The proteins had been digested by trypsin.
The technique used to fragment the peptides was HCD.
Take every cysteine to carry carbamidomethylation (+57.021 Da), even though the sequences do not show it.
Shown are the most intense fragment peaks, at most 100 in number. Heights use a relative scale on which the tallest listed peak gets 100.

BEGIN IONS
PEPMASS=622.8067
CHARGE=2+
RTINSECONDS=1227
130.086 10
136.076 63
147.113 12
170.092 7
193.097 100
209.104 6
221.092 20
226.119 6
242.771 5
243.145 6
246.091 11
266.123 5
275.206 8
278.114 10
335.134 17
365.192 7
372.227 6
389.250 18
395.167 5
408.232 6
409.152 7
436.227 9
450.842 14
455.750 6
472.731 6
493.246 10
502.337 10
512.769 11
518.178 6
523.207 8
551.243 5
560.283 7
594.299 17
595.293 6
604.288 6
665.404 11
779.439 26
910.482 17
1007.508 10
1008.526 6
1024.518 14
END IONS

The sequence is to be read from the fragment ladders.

At charge 2+, a precursor m/z of 622.8067 gives a neutral mass of 1243.599 Da.

From a start of water plus a proton (19.018), the y ions read from the C-terminal end:
y1 147.113: +128.095 = K
y2 275.206: +128.093 = K
y3 389.250: +114.044 = N
y4 502.337: +113.087 = L/I
y5 665.404: +163.067 = Y
y6 779.439: +114.035 = N
y7 910.482: +131.043 = M
y8 1024.518: +114.036 = N
MH+ minus the last y ion: 220.09 = possibly G + Y (order not shown)

b-ion ladder, read starting at the N-terminus, from a single proton (1.007):
b2 221.092: +220.085 = possibly G + Y (order not shown)
b3 335.134: +114.042 = N

These steps get as far as [220.085]NMNYLNKK, leaving the gaps open. Leu and Ile weigh the same, so both are written L.

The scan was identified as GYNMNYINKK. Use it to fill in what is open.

220.085 = GY (calculated 220.085)
Calculated mass 1243.602 Da; observed 1243.599 Da.

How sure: almost certain
Fragment assignments: 130.086: y1-NH3, 136.076: Imm-Y, 147.113: y1, 193.097: a2, 221.092: b2, 243.145: internal NK, 246.091: internal NM, 275.206: y2, 278.114: internal YN, 335.134: b3, 372.227: y3-NH3, 389.250: y3, 409.152: internal YNM, 455.750: y7²⁺, 502.337: y4, 512.769: y8²⁺, 594.299: y9²⁺, 665.404: y5, 779.439: y6, 910.482: y7, 1007.508: y8-NH3, 1024.518: y8